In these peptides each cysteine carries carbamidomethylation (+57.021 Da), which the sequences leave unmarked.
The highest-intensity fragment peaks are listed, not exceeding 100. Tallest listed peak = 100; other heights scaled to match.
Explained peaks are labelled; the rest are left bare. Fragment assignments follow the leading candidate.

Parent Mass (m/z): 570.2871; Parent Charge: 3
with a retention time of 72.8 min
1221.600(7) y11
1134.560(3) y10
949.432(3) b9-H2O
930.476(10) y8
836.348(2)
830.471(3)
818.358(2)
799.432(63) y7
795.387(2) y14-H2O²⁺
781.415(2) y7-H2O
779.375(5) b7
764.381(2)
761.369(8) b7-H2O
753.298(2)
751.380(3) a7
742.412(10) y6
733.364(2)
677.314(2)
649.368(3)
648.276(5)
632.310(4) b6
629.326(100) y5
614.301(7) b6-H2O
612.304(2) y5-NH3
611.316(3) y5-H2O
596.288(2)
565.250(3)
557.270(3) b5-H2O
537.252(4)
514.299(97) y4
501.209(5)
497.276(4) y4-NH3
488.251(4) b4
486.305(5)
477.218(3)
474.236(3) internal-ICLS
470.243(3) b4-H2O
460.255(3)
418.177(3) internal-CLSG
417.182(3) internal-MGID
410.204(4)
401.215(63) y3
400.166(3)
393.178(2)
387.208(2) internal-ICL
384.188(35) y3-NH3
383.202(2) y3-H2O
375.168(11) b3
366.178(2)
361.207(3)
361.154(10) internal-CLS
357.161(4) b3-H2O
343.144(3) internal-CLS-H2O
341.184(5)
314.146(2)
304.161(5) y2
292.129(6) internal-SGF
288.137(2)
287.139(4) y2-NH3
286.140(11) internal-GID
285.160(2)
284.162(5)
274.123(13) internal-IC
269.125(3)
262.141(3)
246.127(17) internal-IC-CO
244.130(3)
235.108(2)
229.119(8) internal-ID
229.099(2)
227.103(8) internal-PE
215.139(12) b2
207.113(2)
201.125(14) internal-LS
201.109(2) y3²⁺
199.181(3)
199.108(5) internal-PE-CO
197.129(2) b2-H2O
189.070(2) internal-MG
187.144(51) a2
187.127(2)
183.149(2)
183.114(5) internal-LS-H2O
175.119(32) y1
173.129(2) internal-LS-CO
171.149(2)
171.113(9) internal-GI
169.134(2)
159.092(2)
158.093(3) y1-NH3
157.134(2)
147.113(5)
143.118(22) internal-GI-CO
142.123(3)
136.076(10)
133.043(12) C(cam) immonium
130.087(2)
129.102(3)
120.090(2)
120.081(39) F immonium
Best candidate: TICLSGFMGIDLPER, 0.99
PTMs: only the fixed ones | Calculated monoisotopic mass: 1707.8324 Da | Precursor error: +4.1 ppm | Explained intensity: 85% | Backbone bonds with an ion: 13 of 14 | Order not shown by the fragments: T1-I2

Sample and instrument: Proteolytic enzyme: trypsin. Which fragmentation method? HCD.